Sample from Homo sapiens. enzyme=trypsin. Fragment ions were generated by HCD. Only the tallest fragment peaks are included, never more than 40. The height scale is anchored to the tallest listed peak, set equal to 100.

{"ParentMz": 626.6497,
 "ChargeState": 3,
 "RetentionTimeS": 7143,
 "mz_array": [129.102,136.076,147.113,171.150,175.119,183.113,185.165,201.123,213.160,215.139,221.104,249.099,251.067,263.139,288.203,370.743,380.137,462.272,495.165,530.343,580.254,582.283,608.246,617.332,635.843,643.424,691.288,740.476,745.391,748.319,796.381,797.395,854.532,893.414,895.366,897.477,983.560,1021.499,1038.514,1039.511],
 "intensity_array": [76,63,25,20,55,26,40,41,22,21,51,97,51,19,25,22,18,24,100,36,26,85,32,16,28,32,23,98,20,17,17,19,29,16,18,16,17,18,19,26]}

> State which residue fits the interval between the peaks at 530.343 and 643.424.
A difference of 113.081 is observed; it matches leucine or isoleucine (L/I), residue mass 113.084.

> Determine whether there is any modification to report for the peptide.
Yes - cyclisation to pyroglutamate on the N-terminus.

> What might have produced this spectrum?
[Gln->pyro-Glu]-QHMDITGEENPLNKLR
Confidence in the match: 0.90

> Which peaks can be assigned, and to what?
175.12: y1 +R
288.20: y2 +L
530.34: y4 +NK
643.42: y5 +L
740.48: y6 +P
370.74: y6++
854.53: y7 +N
983.56: y8 +E
635.84: y11++ +TGE
249.10: b2 +[Gln->pyro-Glu]-QH
380.14: b3 +M
495.17: b4 +D
608.25: b5 +I
895.37: b8 +TGE
691.29: b6-H2O
748.32: b7-H2O
221.10: a2
580.25: a5
215.14: internal IT